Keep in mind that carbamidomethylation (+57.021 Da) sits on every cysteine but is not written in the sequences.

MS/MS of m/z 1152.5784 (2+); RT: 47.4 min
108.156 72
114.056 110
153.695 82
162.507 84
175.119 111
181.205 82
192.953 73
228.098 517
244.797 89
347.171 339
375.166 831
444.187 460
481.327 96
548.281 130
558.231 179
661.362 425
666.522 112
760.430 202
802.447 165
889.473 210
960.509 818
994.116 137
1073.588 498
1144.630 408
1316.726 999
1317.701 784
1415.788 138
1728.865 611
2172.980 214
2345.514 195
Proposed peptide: [+42.0106]-ANFSNPESVTAAIAEVLNSTAR, probability 99%
Mods: acetylation on the N-terminus; Calculated monoisotopic mass: 2303.1394 Da; Mass error: +1.3 ppm; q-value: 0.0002; Source protein: Cofilin/tropomyosin-type actin-binding protein (ACA1_362580, L8GFX9); Position in protein: 2-23
Assigned peaks: 114.056 b1+, 175.119 y1+, 228.098 b2+, 347.171 a3+, 375.166 b3+, 444.187 b4-H2O+, 548.281 y5+, 558.231 b5-H2O+, 661.362 y6+, 760.430 y7+, 889.473 y8+, 960.509 y9+, 1073.588 y10+, 1144.630 y11+, 1316.726 y13+, 1415.788 y14+

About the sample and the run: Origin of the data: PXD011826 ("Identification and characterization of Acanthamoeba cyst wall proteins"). Source organism: Acanthamoeba castellanii str. Neff. Cysts bead-beaten, cyst walls purified on Percoll gradient and membrane filtration, reduced, alkylated, trypsin or chymotrypsin digestion; C18 nanoUPLC, 2-40% ACN gradient 40 or 90 min, Q Exactive or Q Exactive HF, data-dependent. Conditions of this sample: strain: Neff; material: purified mature cyst walls. Enzyme used for proteolysis: trypsin.